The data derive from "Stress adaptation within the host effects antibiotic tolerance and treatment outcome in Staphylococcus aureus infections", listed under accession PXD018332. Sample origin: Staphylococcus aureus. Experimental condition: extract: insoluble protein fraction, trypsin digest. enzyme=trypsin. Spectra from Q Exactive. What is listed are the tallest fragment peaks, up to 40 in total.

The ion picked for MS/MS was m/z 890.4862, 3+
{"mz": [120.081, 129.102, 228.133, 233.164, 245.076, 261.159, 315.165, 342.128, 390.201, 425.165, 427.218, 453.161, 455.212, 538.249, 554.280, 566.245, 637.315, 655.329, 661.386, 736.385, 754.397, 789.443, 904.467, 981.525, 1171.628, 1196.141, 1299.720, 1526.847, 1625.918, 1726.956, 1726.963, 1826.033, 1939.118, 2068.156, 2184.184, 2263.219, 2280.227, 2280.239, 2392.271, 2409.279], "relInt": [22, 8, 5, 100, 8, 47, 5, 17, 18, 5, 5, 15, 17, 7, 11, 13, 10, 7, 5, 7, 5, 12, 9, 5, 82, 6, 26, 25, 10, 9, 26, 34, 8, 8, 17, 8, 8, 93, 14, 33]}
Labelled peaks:
120.08  F immonium
129.10  y1-H2O
228.13  int. NI
233.16  a2
245.08  int. DE
261.16  b2
315.17  int. TVN
342.13  int. EPD
390.20  b3
455.21  int. IEPD
554.28  int. PDEIV
655.33  int. PDEIVT
661.39  y6
789.44  y7
904.47  y8
1171.63  y11
1196.14  y22-H2O 2+
1299.72  y12
1526.85  y14
1625.92  y15
1726.96  y16
1826.03  y17
1939.12  y18
2068.16  y19
2263.22  y21-NH3
2280.24  y21
2409.28  y22
First choice: FIEPDEIVTVNIKPAVDQSVQSLK
Confidence: very high
Chemical formula: C120H197N29O39
Error: +1.7 ppm
Matched intensity: 85%
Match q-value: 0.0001
Organism: Staphylococcus aureus